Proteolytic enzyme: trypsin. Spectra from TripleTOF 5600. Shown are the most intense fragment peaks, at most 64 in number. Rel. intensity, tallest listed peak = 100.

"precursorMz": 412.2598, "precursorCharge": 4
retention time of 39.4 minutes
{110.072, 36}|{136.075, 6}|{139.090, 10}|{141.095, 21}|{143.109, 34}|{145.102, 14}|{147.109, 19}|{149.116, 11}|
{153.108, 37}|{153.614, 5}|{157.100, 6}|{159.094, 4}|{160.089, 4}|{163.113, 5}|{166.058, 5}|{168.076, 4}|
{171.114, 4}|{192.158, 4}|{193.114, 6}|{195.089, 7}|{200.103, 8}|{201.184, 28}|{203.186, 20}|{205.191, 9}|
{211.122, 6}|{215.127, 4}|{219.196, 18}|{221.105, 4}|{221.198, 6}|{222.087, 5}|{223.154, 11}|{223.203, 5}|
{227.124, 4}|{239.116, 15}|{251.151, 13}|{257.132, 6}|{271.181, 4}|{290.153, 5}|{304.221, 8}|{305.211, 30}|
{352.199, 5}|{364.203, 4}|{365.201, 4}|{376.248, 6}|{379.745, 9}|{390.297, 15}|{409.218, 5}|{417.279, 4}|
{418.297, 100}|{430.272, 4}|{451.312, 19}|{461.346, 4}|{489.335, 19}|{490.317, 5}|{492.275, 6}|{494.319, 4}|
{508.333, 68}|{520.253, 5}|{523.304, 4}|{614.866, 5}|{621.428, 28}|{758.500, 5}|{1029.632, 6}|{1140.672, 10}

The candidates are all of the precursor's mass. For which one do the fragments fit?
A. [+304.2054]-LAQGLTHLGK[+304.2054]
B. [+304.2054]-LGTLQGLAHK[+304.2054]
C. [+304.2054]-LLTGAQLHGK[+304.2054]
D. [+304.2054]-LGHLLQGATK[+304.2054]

A, [+304.2054]-LAQGLTHLGK[+304.2054]. Count of matched b and y ions: 9 for A, 3 for B, 5 for C and 3 for D.

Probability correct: 99%
Marked peaks:
imm. H: 110.072
int GL: 171.114
int AQ: 200.103
int HL-CO: 223.154
int HL: 251.151
whole tag: 305.211
int LTH: 352.199
y4++: 379.745
a1+: 390.297
int GLTH: 409.218
b1+: 418.297
y5++: 430.272
y1+: 451.312
a2+: 461.346
b2+: 489.335
y2+: 508.333
y9++: 614.866
y3+: 621.428
y7+: 1029.632
y8-NH3+: 1140.672